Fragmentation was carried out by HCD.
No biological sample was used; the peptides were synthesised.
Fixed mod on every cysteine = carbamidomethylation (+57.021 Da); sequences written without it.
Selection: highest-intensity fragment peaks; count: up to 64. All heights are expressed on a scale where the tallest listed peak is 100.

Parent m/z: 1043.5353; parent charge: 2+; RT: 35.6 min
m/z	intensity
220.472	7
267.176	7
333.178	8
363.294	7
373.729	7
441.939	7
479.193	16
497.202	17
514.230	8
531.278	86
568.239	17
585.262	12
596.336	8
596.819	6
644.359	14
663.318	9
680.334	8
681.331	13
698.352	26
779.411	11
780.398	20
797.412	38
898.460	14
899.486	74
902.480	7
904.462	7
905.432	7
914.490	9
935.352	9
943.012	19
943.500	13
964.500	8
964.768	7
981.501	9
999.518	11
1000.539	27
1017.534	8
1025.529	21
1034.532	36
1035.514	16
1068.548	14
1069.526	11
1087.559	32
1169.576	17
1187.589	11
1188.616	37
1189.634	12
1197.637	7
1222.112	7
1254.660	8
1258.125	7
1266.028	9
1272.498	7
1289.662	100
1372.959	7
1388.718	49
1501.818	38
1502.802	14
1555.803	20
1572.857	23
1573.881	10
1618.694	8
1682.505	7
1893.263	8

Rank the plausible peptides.
SNGPSAALVTTSTPSALPTGEK (firm, 99%)

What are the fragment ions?
- 333.178: y3+
- 497.202: b6-NH3+
- 514.230: b6+
- 531.278: y5+
- 568.239: b7-NH3+
- 585.262: b7+
- 644.359: y6+
- 680.334: b8-H2O+
- 681.331: b8-NH3+
- 698.352: b8+
- 779.411: b9-H2O+
- 780.398: b9-NH3+
- 797.412: b9+
- 898.460: b10+
- 899.486: y9+
- 914.490: y19++
- 943.012: y20++
- 981.501: b11-H2O+
- 999.518: b11+
- 1000.539: y10+
- 1034.532: precursor-H2O++
- 1068.548: b12-H2O+
- 1069.526: b12-NH3+
- 1087.559: y11+
- 1169.576: b13-H2O+
- 1187.589: b13+
- 1188.616: y12+
- 1289.662: y13+
- 1388.718: y14+
- 1501.818: y15+
- 1555.803: b17+
- 1572.857: y16+

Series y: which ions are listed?
y3, y5, y6, y9, y10, y11, y12, y13, y14, y15, y16, y19 and y20.

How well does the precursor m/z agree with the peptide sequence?
m/z calculated: 1043.5368. Resulting error: -1.4 ppm.

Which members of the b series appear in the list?
b6, b7, b8, b9, b10, b11, b13 and b17.

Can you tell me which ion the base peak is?
The identity of the m/z 1289.662 peak is y13+: the last 13 residues (TTSTPSALPTGEK), charge 1+.